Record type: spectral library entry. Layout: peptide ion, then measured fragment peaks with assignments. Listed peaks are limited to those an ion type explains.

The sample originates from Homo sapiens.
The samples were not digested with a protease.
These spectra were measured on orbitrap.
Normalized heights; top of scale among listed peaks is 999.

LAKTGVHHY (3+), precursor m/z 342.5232
72.0811 / 36 (imm. V)
74.0611 / 11 (imm. T)
84.0817 / 340 (imm. K-NH3)
86.0971 / 999 (imm. L/I)
110.0718 / 399 (imm. H)
136.0761 / 201 (imm. Y)
157.1340 / 71 (a(2))
182.0818 / 59 (y(1))
185.1287 / 33 (b(2))
200.1400 / 113 (internal AK)
258.1454 / 11 (internal TGV)
275.1257 / 67 (internal HH)
294.1564 / 11 (internal GVH)
301.1290 / 14 (y(2)-H2O)
319.1404 / 194 (y(2))
395.2055 / 67 (internal TGVH)
456.1998 / 80 (y(3))
612.2900 / 82 (y(5))
695.3242 / 50 (y(6)-H2O)
707.4229 / 11 (b(7))
713.3376 / 231 (y(6))
1025.5536 / 185 (precursor)
Confidence in the match: 99%